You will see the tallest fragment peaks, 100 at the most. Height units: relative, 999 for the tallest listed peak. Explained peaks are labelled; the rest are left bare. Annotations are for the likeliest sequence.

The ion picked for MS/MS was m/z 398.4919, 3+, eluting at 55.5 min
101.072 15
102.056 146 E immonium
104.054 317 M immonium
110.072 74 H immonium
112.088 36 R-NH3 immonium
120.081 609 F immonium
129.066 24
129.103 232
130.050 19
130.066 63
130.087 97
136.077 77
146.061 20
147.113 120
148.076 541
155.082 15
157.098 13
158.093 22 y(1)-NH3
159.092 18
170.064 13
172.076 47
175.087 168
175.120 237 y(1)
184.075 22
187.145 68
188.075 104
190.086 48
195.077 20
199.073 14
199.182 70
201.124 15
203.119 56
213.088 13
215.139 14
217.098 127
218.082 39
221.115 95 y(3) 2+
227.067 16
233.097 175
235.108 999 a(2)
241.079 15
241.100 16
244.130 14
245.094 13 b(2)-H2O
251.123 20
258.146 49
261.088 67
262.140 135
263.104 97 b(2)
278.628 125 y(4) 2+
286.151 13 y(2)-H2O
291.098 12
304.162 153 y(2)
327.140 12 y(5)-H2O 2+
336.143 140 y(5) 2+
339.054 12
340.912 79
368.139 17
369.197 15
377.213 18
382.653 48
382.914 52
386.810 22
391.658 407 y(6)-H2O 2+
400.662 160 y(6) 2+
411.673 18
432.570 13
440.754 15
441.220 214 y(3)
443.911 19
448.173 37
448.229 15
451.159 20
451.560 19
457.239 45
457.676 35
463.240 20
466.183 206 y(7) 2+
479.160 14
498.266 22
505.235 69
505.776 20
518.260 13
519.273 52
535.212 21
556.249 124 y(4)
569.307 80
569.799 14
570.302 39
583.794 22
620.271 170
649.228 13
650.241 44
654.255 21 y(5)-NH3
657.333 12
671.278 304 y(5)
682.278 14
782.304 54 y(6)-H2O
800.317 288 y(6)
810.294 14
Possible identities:
* DFMEDDHER (0.99)
Mods: none
Mass error: +7.0 ppm
Explained intensity: 56%
Organism: Homo sapiens
Observed mass: 1192.454 Da

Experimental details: The sample was obtained from Homo sapiens. The proteins were cleaved with trypsin. MS/MS fragmentation: HCD.